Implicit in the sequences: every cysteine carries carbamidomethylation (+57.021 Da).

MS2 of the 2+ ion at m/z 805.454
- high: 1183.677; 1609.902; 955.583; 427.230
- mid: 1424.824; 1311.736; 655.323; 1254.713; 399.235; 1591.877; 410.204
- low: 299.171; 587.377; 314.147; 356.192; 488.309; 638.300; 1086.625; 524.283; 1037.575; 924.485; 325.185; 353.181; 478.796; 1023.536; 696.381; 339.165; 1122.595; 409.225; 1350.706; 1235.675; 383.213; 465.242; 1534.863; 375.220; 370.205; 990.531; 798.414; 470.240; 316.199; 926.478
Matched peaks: [(375.220, "y3"), (488.309, "y4"), (587.377, "y5"), (955.583, "y8"), (1086.625, "y9"), (1183.677, "y10"), (1254.713, "y11"), (1311.736, "y12"), (1424.824, "y13"), (299.171, "b3"), (356.192, "b4"), (427.230, "b5"), (524.283, "b6"), (655.323, "b7"), (1023.536, "b10"), (1122.595, "b11"), (1235.675, "b12"), (1350.706, "b13"), (1534.863, "y14-H2O"), (339.165, "b4-NH3"), (410.204, "b5-NH3"), (638.300, "b7-NH3"), (399.235, "a5"), (1609.902, "precursor")]
Top candidate: GQIGAPMPGK(+86.04)VIDIK
Confidence: 0.90
Other contenders: none
Mods: hydroxyisobutyrylation on K10 | Elemental formula: C72H124N18O21S | Calculated mass: 1608.8909 Da | Explained intensity: 90% | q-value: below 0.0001 | Neutral mass: 1608.893 Da | Residues whose order the peaks leave open: G1-Q2, P8-K10, I14-K15

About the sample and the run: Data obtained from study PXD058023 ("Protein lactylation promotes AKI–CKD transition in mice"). Source organism: Mus musculus. Conditions of this sample: material: kidney. Proteolysis was carried out with trypsin. Source instrument: timsTOF Pro. The peak lists were processed by MaxQuant, which moves fragments of known charge to their 1+ m/z.